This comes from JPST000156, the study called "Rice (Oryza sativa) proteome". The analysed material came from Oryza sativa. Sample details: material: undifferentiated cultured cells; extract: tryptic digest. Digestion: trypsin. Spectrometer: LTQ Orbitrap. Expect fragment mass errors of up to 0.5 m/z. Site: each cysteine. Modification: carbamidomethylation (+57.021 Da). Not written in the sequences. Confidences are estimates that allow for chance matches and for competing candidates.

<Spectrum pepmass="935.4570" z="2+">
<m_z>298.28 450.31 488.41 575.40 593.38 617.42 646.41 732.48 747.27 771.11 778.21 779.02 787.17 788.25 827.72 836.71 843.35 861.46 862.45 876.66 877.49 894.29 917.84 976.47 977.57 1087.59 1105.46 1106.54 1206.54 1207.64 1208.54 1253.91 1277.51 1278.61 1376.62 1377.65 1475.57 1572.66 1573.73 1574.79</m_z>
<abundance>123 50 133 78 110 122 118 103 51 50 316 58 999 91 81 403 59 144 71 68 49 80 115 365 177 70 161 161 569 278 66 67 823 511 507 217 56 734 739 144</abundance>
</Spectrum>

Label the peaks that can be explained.
y4 = 488.41, y5 = 617.42, y6 = 732.48, y7 = 861.46, y8 = 976.47, y9 = 1105.46, y10 = 1206.54, y11 = 1277.51, y12 = 1376.62, y13 = 1475.57, y14 = 1572.66, y14^2+ = 787.17, y15^2+ = 836.71, b3 = 298.28, b6 = 593.38, y7-18 = 843.35, y9-18 = 1087.59, y15-18^2+ = 827.72, b6-18 = 575.40, b7-18 = 646.41, y7 isotope = 862.45, y8 isotope = 977.57, y10 isotope = 1207.64, y11 isotope = 1278.61, y12 isotope = 1377.65, y14 isotope = 1573.73

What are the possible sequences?
TPVPVVATEDEDEELAR (prob. 99%)

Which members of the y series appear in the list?
y4, y5, y6, y7, y8, y9, y10, y11, y12, y13, y14 and y15.

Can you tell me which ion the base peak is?
The signal at m/z 787.17 corresponds to y14^2+, namely the last 14 residues (PVVATEDEDEELAR), charge 2+.

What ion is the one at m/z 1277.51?
Ion: y11. m/z: 1277.51. Corresponds to the last 11 residues (ATEDEDEELAR), charge 1+.